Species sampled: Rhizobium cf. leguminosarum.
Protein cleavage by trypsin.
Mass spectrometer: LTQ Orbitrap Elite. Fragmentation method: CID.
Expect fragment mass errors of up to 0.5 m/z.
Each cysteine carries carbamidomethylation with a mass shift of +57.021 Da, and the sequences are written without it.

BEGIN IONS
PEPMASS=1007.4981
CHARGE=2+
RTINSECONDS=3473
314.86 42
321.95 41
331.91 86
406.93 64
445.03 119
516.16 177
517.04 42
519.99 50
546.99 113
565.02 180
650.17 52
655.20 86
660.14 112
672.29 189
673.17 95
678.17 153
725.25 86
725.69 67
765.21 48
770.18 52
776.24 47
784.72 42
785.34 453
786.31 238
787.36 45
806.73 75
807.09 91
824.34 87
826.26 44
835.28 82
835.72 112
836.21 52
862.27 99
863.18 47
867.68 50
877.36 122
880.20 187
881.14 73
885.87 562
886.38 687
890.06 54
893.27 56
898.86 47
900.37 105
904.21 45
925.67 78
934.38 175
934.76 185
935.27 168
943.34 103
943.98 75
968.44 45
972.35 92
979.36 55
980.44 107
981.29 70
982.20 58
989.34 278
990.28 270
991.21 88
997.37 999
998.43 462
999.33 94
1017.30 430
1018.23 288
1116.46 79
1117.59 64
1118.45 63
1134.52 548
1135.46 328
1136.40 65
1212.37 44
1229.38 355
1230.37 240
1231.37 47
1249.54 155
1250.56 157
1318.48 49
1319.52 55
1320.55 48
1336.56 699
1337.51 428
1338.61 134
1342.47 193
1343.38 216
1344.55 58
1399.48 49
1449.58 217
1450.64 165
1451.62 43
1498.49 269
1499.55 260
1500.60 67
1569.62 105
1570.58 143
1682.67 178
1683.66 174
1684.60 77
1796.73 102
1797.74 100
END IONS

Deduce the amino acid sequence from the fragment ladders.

The precursor ion at m/z 1007.4981 carries charge 2+, so its neutral mass is 2012.982 Da.

y ladder, starting at 19.018 for water plus a proton, read from the C-terminus:
y ion 445.03: +426.01 = a stretch that the mass alone does not identify
y ion 516.16: +71.13 = A
y ion 672.29: +156.13 = a gap (could be R, or G + V, in either order)
y ion 785.34: +113.05 = L/I
y ion 900.37: +115.03 = D
y ion 997.37: +97.00 = P
y ion 1134.52: +137.15 = H
y ion 1249.54: +115.02 = D
y ion 1336.56: +87.02 = S
y ion 1449.58: +113.02 = L/I
The gap from the last y ion to the whole peptide (MH+) is 564.41, which corresponds to a stretch that the mass alone does not identify

b series, N-terminal residue first, counted from a proton (1.007):
b ion 565.02: +564.01 = a stretch that the mass alone does not identify
b ion 678.17: +113.15 = L/I
b ion 765.21: +87.04 = S
b ion 880.20: +114.99 = D
b ion 1017.30: +137.10 = H
b ion 1229.38: +212.08 = a gap (could be D + P, or L/I + V, in either order)
b ion 1342.47: +113.09 = L/I
b ion 1399.48: +57.01 = G
b ion 1498.49: +99.01 = V
b ion 1569.62: +71.13 = A
b ion 1682.67: +113.05 = L/I
b ion 1796.73: +114.06 = N
Remaining mass between the last b ion and MH+ - H2O: 199.25 = a gap (could be A + K/Q, in either order)

From these steps alone: <564.01>LSDHPDLGVALN<199.25>. Read L as L or I.

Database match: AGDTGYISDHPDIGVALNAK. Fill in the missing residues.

564.01: AGDTGY, 564.218 by calculation
199.25: AK, 199.132 by calculation
The peptide's calculated mass is 2012.980 Da.

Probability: 99%
Peaks accounted for: 997.37 (y10); 1336.56 (y13); 886.38 (y17^2); 1134.52 (y11); 785.34 (y8); 1017.30 (b10); 1337.51 (y13 iso1); 1229.38 (b12); 1135.46 (y11 iso1); 1018.23 (b10 iso1); 989.34 (a10); 1498.49 (b15); 1499.55 (b15 iso1); 1230.37 (b12 iso1); 786.31 (y8 iso1); 1449.58 (y14); 1342.47 (b13); 672.29 (y7); 880.20 (b9); 565.02 (b6); 1682.67 (b17); 516.16 (y5); 934.38 (b19^2 or y18-H2O^2); 1683.66 (b17 iso1); 1450.64 (y14 iso1); 1249.54 (y12); 678.17 (b7); 445.03 (y4); 546.99 (b6-H2O); 660.14 (b7-H2O); 980.44 (y10-NH3); 900.37 (y9); 1569.62 (b16); 943.34 (y18^2); 1796.73 (b18); 1797.74 (b18 iso1); 862.27 (b9-H2O); 673.17 (y7 iso1); 972.35 (y19^2); 807.09 (y15^2); 655.20 (y7-NH3); 725.25 (y14^2); 835.28 (y16^2); 1116.46 (y11-H2O); 881.14 (b9 iso1); 981.29 (y10-NH3 iso1); 1117.59 (y11-H2O iso1); 1319.52 (y13-NH3); 979.36 (y10-H2O); 650.17 (a7); 1318.48 (y13-H2O); 1399.48 (b14); 765.21 (b8); 1320.55 (y13-NH3 iso1); 1212.37 (b12-NH3); 826.26 (y16-H2O^2); 517.04 (y5 iso1)